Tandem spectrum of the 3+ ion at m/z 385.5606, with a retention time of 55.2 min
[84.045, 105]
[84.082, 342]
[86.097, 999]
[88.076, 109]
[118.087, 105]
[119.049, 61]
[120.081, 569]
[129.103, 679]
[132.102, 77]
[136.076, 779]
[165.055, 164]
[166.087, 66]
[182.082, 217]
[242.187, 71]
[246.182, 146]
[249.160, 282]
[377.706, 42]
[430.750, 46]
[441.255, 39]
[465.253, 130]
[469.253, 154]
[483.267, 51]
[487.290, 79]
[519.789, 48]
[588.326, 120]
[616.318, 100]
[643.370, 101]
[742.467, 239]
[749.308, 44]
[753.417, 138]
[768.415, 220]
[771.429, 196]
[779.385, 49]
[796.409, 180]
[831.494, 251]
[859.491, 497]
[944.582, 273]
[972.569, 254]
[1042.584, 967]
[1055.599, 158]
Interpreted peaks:
ion	m/z
y1	118.087
y2	246.182
b6	796.409
b4-NH3	469.253
b5-NH3	616.318
b6-NH3	779.385
a6	768.415
immonium K-NH3	84.082
immonium L/I	86.097
immonium F	120.081
immonium Y	136.076
ID: KRSNFYIKV
Probability: 0.90
Monoisotopic mass: 1153.6608 Da; Error: -0.7 ppm; Backbone bonds with an ion: 3 of 8; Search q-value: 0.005; Species: Homo sapiens; Precursor neutral mass: 1153.660 Da; Stretches of unproven order: K1-Y6

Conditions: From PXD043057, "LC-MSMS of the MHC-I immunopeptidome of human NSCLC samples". The biological source of the sample is Homo sapiens. Conditions of this sample: material: lung tumor tissue; clinical group: non-small cell lung carcinoma; extract: MHC class I immunoprecipitation (W6/32), eluted peptides. No protease digestion was performed before the peptides were measured. The instrument in this experiment was orbitrap.